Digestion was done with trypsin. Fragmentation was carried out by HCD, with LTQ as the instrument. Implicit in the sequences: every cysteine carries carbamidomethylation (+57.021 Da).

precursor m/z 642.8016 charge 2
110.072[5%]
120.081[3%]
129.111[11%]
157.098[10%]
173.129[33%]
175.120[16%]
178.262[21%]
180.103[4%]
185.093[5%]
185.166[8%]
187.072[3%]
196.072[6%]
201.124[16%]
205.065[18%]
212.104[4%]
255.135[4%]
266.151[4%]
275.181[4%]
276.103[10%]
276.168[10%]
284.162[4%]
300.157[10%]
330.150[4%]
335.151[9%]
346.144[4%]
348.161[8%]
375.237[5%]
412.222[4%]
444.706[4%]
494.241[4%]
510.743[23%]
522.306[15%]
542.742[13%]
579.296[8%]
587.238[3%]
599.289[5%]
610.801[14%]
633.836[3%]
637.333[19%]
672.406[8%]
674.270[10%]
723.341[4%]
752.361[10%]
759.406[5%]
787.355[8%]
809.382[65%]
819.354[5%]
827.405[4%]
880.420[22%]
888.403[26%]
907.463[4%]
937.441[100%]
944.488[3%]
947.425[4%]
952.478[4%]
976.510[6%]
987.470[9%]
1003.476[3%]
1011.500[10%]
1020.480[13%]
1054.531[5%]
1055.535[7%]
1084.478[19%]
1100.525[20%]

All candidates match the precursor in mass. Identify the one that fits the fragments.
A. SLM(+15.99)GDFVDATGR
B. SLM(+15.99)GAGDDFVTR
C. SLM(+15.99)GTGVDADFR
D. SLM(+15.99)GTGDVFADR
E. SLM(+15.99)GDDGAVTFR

B, peptide SLM(+15.99)GAGDDFVTR.

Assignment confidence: very high, 99%
Identified fragments: 937.441 is y9, 809.382 is y7, 173.129 is a2, 510.743 is y10-CH4SO²⁺, 880.420 is y8, 637.333 is y5, 1084.478 is y10, 205.065 is internal M(+15.99)G, 175.120 is y1, 201.124 is b2, 522.306 is y4, 610.801 is parent-CH4SO²⁺, 1020.480 is y10-CH4SO, 542.742 is y10²⁺, 276.168 is y2, 752.361 is y6, 276.103 is internal M(+15.99)GA, 348.161 is b3, 375.237 is y3, 599.289 is y11²⁺, 284.162 is b3-CH4SO, 330.150 is b3-H2O, 412.222 is b5-CH4SO, 120.081 is immonium F